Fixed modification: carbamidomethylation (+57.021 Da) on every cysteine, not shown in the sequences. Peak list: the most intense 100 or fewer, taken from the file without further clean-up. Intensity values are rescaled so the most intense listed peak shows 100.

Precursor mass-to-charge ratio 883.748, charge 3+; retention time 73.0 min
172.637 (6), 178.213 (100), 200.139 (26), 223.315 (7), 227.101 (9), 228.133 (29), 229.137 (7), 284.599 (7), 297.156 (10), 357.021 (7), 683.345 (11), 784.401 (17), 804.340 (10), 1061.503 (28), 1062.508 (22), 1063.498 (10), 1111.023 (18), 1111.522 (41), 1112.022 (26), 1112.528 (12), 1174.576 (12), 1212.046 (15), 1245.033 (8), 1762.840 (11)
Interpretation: NLSNPEMTSGSDK[GG]INYTYMLTR 90%
PTMs: a diglycine remnant of ubiquitin on K13; Chemical formula: C111H177N31O40S2; Monoisotopic mass: 2648.2211 Da; Bonds covered: 7 of 21; Taxon: Homo sapiens; Order not shown by the fragments: N1-L2, S3-N4, P5-T8, S9-K13, N15-Y16, Y18-R22
Interpreted peaks: 200.139 a2 | 227.101 internal PE | 228.133 b2 | 229.137 b2+i | 297.156 b3-H2O | 683.345 y5 | 784.401 y6 | 1061.503 y8 | 1062.508 y8+i | 1111.023 y18²⁺ | 1111.522 y18²⁺+i | 1112.022 y18²⁺+2i | 1112.528 y18²⁺+3i | 1174.576 y9 | 1762.840 y14

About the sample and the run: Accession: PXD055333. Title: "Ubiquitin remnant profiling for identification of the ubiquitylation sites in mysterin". Species of origin: Homo sapiens. The sample: strain: HEK293T; material: cells; genotype: mysterin RING finger and RZ finger mutant (H4014N/H4509A) overexpression; extract: K-ε-GG ubiquitin remnant peptide enrichment. Digestion: trypsin. Acquisition details: instrument Orbitrap Fusion Lumos, fragmentation HCD.